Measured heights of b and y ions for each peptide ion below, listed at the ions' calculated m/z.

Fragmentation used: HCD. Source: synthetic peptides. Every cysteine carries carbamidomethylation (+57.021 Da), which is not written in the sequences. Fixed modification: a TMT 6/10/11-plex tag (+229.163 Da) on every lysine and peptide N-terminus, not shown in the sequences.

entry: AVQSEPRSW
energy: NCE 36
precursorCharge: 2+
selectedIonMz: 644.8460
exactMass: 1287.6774
masses: [205.097,292.129,301.207,400.276,448.230,499.285,528.334,542.801,545.283,615.366,674.326,744.409,761.358,841.462,889.416,988.485]
heights: [5.0,6.0,22.0,20.0,1.0,15.0,21.0,3.0,100.0,25.0,1.0,86.0,7.0,1.0,13.0,18.0]
ion: ["y1","y2","b1","b2","y3","b7^2","b3","b8^2","y4","b4","y5","b5","y6","b6","y7","y8"]

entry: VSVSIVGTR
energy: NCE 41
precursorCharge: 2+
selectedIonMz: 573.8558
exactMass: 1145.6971
masses: [175.119,276.167,329.239,333.188,416.271,432.257,515.339,545.341,602.371,632.373,715.455,731.441,814.524,818.473,871.545]
heights: [71.0,7.0,37.0,12.0,31.0,12.0,30.0,7.0,100.0,15.0,45.0,10.0,13.0,46.0,9.0]
ion: ["y1","y2","b1","y3","b2","y4","b3","y5","b4","y6","b5","y7","b6","y8","b7"]

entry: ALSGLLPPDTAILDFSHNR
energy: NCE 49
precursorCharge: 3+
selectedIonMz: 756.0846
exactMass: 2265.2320
masses: [175.119,289.162,301.207,414.291,426.221,501.323,513.253,558.345,660.321,671.429,775.348,784.513,888.432,1001.516,1072.553,1173.601,1288.628,1385.681]
heights: [13.0,6.0,38.0,25.0,5.0,37.0,5.0,100.0,26.0,54.0,7.0,14.0,8.0,5.0,3.0,3.0,1.0,2.0]
ion: ["y1","y2","b1","b2","y3","b3","y4","b4","y5","b5","y6","b6","y7","y8","y9","y10","y11","y12"]

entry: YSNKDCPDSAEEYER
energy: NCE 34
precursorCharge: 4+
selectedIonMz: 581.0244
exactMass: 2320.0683
masses: [175.119,304.162,467.225,476.287,480.266,533.800,548.233,596.267,613.816,719.855,725.310,763.372,796.347,798.890,883.379,998.406,1095.459]
heights: [26.0,6.0,24.0,24.0,9.0,100.0,16.0,34.0,100.0,31.0,46.0,8.0,24.0,8.0,40.0,15.0,21.0]
ion: ["y1","y2","y3","b4^2","b2","b5^2","y9^2","y4","b6^2","b8^2","y5","b9^2","y6","b10^2","y7","y8","y9"]

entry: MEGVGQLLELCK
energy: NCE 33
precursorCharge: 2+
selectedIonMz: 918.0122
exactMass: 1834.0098
masses: [361.211,376.276,490.253,536.306,547.275,646.343,649.390,703.365,778.433,831.423,891.517,944.507,1004.601,1057.591,1132.660,1186.634,1189.681,1288.750,1299.718,1345.771,1459.749,1474.814]
heights: [68.0,77.0,100.0,96.0,52.0,88.0,95.0,34.0,78.0,73.0,74.0,67.0,47.0,41.0,15.0,52.0,68.0,9.0,24.0,42.0,9.0,21.0]
ion: ["b1","y1","b2","y2","b3","b4","y3","b5","y4","b6","y5","b7","y6","b8","y7","b9","y8","y9","b10","y10","b11","y11"]

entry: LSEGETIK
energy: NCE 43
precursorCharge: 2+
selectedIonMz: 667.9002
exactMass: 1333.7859
masses: [343.254,376.276,430.286,489.360,559.329,590.407,616.350,719.450,745.393,776.472,846.441,905.514,959.525,992.546]
heights: [66.0,100.0,32.0,26.0,32.0,26.0,14.0,8.0,43.0,17.0,27.0,7.0,8.0,19.0]
ion: ["b1","y1","b2","y2","b3","y3","b4","y4","b5","y5","b6","y6","b7","y7"]

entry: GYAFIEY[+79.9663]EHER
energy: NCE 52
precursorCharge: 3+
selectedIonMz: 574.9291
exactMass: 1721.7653
masses: [175.119,287.192,304.162,441.220,450.255,521.292,570.263,668.361,781.445,813.293,942.335]
heights: [33.0,53.0,13.0,12.0,100.0,73.0,3.0,14.0,1.0,2.0,1.0]
ion: ["y1","b1","y2","y3","b2","b3","y4","b4","b5","y5","y6"]